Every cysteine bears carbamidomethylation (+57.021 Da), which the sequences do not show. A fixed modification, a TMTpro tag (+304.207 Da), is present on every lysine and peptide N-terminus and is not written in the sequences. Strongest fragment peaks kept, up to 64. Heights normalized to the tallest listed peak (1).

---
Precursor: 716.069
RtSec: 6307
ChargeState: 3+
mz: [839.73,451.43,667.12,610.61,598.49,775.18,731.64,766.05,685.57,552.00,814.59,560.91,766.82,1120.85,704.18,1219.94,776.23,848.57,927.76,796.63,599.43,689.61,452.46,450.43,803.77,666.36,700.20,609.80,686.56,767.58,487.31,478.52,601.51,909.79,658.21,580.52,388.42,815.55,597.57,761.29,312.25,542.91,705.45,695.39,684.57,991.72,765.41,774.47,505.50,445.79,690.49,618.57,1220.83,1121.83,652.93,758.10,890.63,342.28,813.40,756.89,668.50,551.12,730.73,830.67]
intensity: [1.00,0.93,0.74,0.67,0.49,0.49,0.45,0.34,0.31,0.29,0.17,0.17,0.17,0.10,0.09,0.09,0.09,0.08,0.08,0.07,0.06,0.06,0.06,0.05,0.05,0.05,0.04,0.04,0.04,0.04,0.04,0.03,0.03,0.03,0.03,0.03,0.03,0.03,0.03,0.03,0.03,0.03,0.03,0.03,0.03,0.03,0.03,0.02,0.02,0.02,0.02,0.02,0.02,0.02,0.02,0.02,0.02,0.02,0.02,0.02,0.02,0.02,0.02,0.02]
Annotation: y(1) (451.43), y(1) 13C (452.46), b(2) (505.50), b(8)-H2O++ (552.00), b(8)++ (560.91), y(2)-H2O (580.52), y(2) (598.49), y(2) 13C (599.43), b(9)++ (610.61), b(3) (618.57), b(10)++ (667.12), y(3) (685.57), y(3) 13C (686.56), b(4) (689.61), b(4) 13C (690.49), b(11)++ (731.64), b(12)-H2O++ (766.05), b(12)++ (775.18), y(4)-H2O (796.63), b(5) (803.77), y(4) (814.59), y(4) 13C (815.55), b(13)-H2O++ (839.73), b(13)++ (848.57), b(6) (890.63), y(5)-H2O (909.79), y(5) (927.76), b(7) (991.72), b(8) (1120.85), b(8) 13C (1121.83), b(9) (1219.94), b(9) 13C (1220.83)
Peptide call: AELANSTEVLESFK, very strong, 99%
Elemental formula: C83[13C]14H158N18[15N]4O31; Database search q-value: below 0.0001; Source protein: Integrator complex subunit 10 (INTS10, Q9NVR2); Residues: 401-414; Measured neutral mass: 2145.185 Da; Order taken from the database: A1-E2

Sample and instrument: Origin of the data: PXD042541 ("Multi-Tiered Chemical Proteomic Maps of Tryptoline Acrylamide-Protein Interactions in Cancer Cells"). The sample was taken from Homo sapiens. Sample details: strain: Ramos; material: cells. Enzyme used for proteolysis: trypsin. Precursors were fragmented using CID. Fragment masses are of low resolution, good to about 0.5 m/z.